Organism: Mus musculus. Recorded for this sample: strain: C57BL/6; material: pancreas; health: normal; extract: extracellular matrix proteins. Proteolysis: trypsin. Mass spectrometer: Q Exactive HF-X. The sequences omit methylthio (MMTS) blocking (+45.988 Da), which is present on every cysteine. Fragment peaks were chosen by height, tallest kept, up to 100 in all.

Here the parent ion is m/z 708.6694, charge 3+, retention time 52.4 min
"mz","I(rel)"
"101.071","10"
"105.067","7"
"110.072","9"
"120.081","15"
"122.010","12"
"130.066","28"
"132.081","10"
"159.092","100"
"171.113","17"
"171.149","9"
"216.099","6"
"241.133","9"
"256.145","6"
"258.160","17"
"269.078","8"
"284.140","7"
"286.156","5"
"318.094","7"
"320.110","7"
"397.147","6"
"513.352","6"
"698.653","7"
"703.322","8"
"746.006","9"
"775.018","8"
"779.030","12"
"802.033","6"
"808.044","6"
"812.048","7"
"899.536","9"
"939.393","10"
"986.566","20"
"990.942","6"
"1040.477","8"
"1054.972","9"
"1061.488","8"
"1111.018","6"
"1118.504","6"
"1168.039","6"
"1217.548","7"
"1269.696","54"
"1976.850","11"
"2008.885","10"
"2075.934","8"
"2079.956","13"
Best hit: LGCFSDDAPWSGTLDRPLK
Chance of being right: 90%
Other candidates: n/a
Modified residues: only the fixed ones | Chemical formula: C93H142N24O29S2 | Precursor neutral mass: 2122.986 Da
Fragment ions: 513.352: y4 | 899.536: y8 | 986.566: y9 | 1269.696: y11 | 171.113: b2 | 320.110: b3 | 256.145: int. PW-CO | 284.140: int. PW | 318.094: int. SDD | 120.081: F immonium | 159.092: W immonium